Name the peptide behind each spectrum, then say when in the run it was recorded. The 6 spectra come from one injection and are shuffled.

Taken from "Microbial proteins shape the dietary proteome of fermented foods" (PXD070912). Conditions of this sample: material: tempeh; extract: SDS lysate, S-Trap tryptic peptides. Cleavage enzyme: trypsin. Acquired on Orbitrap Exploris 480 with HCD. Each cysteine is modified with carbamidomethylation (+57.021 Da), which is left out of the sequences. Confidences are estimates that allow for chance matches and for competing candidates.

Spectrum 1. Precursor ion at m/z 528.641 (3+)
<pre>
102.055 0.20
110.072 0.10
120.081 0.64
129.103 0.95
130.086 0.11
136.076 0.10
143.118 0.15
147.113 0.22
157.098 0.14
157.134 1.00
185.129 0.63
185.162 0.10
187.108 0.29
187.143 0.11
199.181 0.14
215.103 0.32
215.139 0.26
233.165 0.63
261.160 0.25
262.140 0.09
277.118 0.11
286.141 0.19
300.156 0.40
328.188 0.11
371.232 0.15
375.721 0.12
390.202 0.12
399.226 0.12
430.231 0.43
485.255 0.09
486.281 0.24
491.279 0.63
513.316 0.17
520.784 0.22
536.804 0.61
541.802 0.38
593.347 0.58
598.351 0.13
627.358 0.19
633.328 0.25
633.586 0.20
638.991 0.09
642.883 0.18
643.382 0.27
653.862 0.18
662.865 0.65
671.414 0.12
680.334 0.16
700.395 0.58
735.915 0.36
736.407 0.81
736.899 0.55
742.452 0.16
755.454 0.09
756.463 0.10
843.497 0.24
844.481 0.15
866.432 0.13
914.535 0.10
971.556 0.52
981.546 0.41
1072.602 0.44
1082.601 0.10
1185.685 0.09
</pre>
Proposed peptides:
* LADVLTGATAKLPADK | confident
What each peak is: 147.113 is y1; 262.140 is y2; 430.231 is y4; 671.414 is y6; 742.452 is y7; 843.497 is y8; 914.535 is y9; 971.556 is y10; 486.281 is y10++; 1072.602 is y11; 536.804 is y11++; 1185.685 is y12; 593.347 is y12++; 642.883 is y13++; 700.395 is y14++; 735.915 is y15++; 185.129 is b2; 300.156 is b3; 399.226 is b4; 129.103 is y1-H2O; 130.086 is y1-NH3; 157.134 is a2; 371.232 is a4; 286.141 is internal ADV; 328.188 is internal DVL; 643.382 is y13++ isotope
Likely also present: LFEITPEKNPQLR/3 at m/z 528.96, with 261.160 is b2; 390.202 is b3; 513.316 is y4; 627.358 is y5; 755.454 is y6; 981.546 is y8; 1082.601 is y9
tR = 62.5 min

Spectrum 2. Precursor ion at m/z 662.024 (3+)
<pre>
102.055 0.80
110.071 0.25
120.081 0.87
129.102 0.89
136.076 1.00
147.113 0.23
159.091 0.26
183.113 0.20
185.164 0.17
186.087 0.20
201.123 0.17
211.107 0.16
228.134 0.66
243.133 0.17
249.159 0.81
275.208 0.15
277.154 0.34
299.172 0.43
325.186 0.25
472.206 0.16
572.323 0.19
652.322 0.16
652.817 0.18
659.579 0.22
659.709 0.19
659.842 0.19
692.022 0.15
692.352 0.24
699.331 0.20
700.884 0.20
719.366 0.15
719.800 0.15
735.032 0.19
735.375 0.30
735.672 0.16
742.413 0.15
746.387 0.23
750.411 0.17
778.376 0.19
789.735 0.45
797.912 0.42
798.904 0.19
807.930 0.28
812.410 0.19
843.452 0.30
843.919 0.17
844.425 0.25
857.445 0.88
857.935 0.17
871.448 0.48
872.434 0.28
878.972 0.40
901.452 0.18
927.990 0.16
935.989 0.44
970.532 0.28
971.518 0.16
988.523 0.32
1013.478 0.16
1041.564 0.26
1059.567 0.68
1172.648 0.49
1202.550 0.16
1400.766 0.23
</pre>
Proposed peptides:
* INAADVDIIANELELDKK | confident
What each peak is: 147.113 is y1; 275.208 is y2; 988.523 is y8; 1059.567 is y9; 1172.648 is y10; 1400.766 is y12; 700.884 is y12++; 750.411 is y13++; 807.930 is y14++; 843.452 is y15++; 878.972 is y16++; 935.989 is y17++; 228.134 is b2; 299.172 is b3; 699.331 is b7; 812.410 is b8; 129.102 is y1-H2O; 970.532 is y8-H2O; 1041.564 is y9-H2O; 211.107 is b2-NH3; 102.055 is imm(E)
tR = 88.2 min

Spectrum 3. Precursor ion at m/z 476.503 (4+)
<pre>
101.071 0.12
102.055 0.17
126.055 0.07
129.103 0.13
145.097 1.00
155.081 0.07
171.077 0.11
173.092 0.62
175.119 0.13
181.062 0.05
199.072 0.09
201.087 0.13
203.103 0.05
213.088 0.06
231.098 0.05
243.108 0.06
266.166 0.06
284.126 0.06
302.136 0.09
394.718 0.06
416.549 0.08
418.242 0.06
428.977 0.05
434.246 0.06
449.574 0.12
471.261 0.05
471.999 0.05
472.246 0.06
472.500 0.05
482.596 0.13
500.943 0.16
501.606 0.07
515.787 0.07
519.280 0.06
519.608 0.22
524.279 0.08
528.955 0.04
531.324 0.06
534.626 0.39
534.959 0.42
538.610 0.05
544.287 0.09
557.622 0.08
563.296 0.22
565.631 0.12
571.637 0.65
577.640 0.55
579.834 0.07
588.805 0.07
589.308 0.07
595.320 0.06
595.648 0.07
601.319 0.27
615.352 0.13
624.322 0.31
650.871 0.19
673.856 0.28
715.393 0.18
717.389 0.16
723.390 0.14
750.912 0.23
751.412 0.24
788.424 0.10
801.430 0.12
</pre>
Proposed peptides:
* TAETAEAAKNKAGEIKDR | confident
What each peak is: 175.119 is y1; 418.242 is y3; 531.324 is y4; 266.166 is y4++; 717.389 is y6; 788.424 is y7; 394.718 is y7++; 515.787 is y9++; 579.834 is y10++; 615.352 is y11++; 650.871 is y12++; 434.246 is y12+++; 715.393 is y13++; 750.912 is y14++; 500.943 is y14+++; 801.430 is y15++; 534.626 is y15+++; 577.640 is y16+++; 601.319 is y17+++; 173.092 is b2; 302.136 is b3; 155.081 is b2-H2O; 284.126 is b3-H2O; 145.097 is a2; 471.999 is prec-H2O++++; 472.246 is prec-NH3++++; 201.087 is internal AE; 203.103 is internal ET-CO; 213.088 is internal ET-H2O; 231.098 is internal ET; 102.055 is imm(E); 472.500 is prec-NH3++++ isotope; 534.959 is y15+++ isotope; 751.412 is y14++ isotope
tR = 33.4 min

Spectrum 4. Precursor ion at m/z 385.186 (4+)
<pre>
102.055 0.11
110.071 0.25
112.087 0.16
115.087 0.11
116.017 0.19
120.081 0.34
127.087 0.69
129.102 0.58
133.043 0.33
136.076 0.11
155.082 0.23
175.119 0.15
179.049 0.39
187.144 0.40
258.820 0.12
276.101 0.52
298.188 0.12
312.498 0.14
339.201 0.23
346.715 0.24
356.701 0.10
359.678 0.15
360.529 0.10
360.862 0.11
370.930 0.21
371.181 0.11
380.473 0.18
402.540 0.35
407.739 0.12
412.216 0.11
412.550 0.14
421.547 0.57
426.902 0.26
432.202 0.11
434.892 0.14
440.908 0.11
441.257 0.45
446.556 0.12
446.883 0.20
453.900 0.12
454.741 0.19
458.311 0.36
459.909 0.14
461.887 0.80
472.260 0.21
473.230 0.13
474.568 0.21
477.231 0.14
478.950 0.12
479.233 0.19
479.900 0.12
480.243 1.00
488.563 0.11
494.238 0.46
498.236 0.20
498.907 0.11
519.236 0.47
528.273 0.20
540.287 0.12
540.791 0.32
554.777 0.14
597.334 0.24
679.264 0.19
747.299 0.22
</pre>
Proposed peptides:
* GPLRKCFCSRPC | confident
What each peak is: 179.049 is y1; 276.101 is y2; 432.202 is y3; 519.236 is y4; 679.264 is y5; 461.887 is y10+++; 494.238 is y11+++; 370.930 is y11++++; 155.082 is b2; 356.701 is b6++; 421.547 is b10+++; 453.900 is b11+++; 127.087 is a2; 112.087 is imm(R-NH3); 120.081 is imm(F); 133.043 is imm(C(cam)); 371.181 is y11++++ isotope
tR = 37.7 min

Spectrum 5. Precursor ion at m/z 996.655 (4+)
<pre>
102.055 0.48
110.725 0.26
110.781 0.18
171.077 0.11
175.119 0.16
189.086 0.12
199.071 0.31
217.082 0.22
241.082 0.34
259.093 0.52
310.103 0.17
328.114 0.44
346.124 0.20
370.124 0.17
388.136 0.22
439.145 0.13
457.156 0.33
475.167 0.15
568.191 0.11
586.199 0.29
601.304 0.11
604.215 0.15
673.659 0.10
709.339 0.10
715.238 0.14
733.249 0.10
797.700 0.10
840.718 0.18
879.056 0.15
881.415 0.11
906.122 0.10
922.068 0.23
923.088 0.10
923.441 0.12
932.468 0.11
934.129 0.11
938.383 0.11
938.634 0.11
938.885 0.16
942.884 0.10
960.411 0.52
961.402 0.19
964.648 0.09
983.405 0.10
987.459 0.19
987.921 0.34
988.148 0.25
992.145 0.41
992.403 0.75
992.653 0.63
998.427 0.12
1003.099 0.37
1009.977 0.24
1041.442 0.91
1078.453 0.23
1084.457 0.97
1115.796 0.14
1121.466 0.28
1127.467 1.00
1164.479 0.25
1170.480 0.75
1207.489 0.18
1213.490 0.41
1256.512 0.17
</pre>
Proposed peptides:
* ESEEEEEDQDEDEEQDKESQESEGSESQREPRR | confident
What each peak is: 175.119 is y1; 601.304 is y10++; 709.339 is y12++; 881.415 is y15++; 1009.977 is y17++; 673.659 is y17+++; 797.700 is y20+++; 840.718 is y21+++; 879.056 is y22+++; 922.068 is y23+++; 960.411 is y24+++; 1003.099 is y25+++; 1041.442 is y26+++; 1084.457 is y27+++; 1127.467 is y28+++; 1170.480 is y29+++; 1213.490 is y30+++; 1256.512 is y31+++; 217.082 is b2; 346.124 is b3; 475.167 is b4; 604.215 is b5; 733.249 is b6; 199.071 is b2-H2O; 328.114 is b3-H2O; 457.156 is b4-H2O; 586.199 is b5-H2O; 715.238 is b6-H2O; 102.055 is a1; 189.086 is a2; 992.145 is prec-H2O++++; 992.403 is prec-NH3++++; 241.082 is internal EE-H2O; 259.093 is internal EE; 370.124 is internal EEE-H2O; 388.136 is internal EEE; 992.653 is prec-NH3++++ isotope
tR = 33.8 min

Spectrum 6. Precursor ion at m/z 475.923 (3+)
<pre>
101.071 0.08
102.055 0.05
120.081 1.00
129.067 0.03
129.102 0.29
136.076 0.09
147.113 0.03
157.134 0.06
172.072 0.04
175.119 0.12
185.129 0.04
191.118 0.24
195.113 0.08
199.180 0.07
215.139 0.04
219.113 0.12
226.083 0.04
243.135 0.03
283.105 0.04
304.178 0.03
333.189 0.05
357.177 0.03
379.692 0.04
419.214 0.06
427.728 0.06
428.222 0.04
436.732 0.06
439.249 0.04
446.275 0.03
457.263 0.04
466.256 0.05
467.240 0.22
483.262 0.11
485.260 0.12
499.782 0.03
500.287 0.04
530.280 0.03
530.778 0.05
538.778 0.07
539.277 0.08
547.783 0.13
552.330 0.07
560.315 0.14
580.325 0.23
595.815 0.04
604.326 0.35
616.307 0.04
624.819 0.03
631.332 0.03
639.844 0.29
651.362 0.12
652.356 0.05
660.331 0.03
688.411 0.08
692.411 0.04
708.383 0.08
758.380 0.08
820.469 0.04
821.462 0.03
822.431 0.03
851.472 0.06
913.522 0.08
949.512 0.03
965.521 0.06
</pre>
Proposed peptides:
* FALENYKNLASR | confident
What each peak is: 175.119 is y1; 333.189 is y3; 446.275 is y4; 560.315 is y5; 688.411 is y6; 851.472 is y7; 965.521 is y8; 483.262 is y8++; 547.783 is y9++; 604.326 is y10++; 639.844 is y11++; 219.113 is b2; 595.815 is y10-NH3++; 631.332 is y11-NH3++; 538.778 is b9-NH3++; 191.118 is a2; 157.134 is internal AL-CO; 185.129 is internal AL; 215.139 is internal LE-CO; 243.135 is internal LE; 357.177 is internal LEN; 102.055 is imm(E); 120.081 is imm(F); 136.076 is imm(Y); 539.277 is b9-NH3++ isotope
tR = 57.7 min